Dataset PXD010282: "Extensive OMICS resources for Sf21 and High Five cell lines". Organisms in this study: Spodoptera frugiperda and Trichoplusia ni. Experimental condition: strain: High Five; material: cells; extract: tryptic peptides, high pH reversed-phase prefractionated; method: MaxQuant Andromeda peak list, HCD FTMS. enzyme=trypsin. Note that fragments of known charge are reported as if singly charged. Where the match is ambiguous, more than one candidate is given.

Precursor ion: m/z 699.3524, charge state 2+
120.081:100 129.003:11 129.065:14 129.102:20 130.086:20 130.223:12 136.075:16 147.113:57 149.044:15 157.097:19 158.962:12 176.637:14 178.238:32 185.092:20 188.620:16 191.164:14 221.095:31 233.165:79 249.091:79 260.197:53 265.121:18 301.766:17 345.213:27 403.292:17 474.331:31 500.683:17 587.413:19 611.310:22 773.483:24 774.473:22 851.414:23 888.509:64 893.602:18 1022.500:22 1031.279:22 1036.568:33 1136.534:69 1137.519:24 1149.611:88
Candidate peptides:
- M(+15.99)TNFDDALTIIK [99%]
Modifications: oxidation on M1; Molecular formula: C61H100N14O21S; Monoisotopic mass: 1396.6908 Da; Explained intensity: 50%; Cleavages seen: 7 of 11; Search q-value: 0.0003; Protein match: Pyridoxal kinase (LOC113499034, A0A7E5W3S8); Residues: 159-170; Organism: Trichoplusia ni; Stretches of unproven order: M1-T2, N3-F4, D6-A7, T9-I10
Peak labels: 147.113 [y1], 260.197 [y2], 474.331 [y4], 587.413 [y5], 773.483 [y7], 888.509 [y8], 1149.611 [y10], 249.091 [b2], 129.102 [y1-H2O], 130.086 [y1-NH3], 185.092 [b2-CH4SO], 221.095 [a2], 120.081 [immonium F]